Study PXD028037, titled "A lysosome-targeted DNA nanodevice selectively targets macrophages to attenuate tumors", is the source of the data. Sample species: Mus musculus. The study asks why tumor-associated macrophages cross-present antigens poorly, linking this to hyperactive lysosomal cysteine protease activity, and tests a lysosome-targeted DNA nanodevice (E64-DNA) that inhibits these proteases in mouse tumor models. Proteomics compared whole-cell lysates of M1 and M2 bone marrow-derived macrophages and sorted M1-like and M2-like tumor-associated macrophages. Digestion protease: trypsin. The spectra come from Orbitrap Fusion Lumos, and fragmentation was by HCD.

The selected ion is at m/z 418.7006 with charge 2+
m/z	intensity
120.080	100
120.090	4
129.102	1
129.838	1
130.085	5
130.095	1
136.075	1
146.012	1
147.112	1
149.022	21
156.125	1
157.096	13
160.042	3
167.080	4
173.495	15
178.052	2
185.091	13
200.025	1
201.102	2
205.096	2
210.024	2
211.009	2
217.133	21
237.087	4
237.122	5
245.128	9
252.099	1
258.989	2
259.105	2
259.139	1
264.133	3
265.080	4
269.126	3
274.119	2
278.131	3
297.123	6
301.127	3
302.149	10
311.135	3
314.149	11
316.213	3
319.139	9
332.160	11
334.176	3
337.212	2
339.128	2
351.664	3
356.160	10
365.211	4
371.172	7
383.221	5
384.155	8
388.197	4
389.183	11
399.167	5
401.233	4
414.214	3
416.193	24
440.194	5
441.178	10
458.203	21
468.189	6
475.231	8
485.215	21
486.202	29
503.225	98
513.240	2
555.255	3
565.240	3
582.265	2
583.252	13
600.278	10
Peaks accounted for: 237.122 [y2+] | 334.176 [y3+] | 185.091 [b2+] | 332.160 [b3+] | 389.183 [b4+] | 503.225 [b5+] | 600.278 [b6+] | 167.080 [b2-H2O+] | 314.149 [b3-H2O+] | 371.172 [b4-H2O+] | 485.215 [b5-H2O+] | 486.202 [b5-NH3+] | 582.265 [b6-H2O+] | 583.252 [b6-NH3+] | 157.096 [a2+] | 475.231 [a5+] | 205.096 [internal FG] | 217.133 [internal PF-CO] | 245.128 [internal PF] | 269.126 [internal GNP] | 302.149 [internal PFG] | 319.139 [internal FGN] | 416.193 [internal PFGN] | 120.080 [Imm-F]
Sequences that fit:
1. SPFGNPFA: 98%
Modified residues: none | Precursor error: +0.2 ppm | Protein: Disabled homolog 2 (Dab2, P98078) | Residues: 759-766 | Order not shown by the fragments: S1-P2, F7-A8